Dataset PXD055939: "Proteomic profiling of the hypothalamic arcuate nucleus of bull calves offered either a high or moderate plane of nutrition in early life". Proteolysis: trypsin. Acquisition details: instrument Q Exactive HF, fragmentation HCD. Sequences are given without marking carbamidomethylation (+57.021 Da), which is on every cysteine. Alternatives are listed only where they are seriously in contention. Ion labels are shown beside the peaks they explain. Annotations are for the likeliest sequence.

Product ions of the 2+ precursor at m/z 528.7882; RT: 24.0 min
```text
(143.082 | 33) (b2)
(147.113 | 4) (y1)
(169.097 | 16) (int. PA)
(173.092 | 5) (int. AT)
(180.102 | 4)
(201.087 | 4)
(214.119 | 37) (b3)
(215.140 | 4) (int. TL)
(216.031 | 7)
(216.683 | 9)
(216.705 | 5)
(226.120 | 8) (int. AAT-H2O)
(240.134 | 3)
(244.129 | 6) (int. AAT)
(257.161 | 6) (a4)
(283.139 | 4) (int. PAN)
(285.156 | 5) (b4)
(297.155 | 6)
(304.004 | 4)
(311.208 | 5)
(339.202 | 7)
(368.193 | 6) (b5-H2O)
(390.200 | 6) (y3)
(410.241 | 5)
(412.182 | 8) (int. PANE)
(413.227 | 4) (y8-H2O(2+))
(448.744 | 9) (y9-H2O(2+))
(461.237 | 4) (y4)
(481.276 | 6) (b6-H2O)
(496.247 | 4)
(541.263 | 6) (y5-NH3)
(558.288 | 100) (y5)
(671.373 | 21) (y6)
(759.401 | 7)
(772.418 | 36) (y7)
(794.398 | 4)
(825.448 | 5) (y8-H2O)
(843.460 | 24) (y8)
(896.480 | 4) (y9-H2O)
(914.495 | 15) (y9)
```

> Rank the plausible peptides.
- AAAATLPANEK, near certain, 99%

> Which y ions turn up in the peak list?
y1, y3, y4, y5, y6, y7, y8 and y9.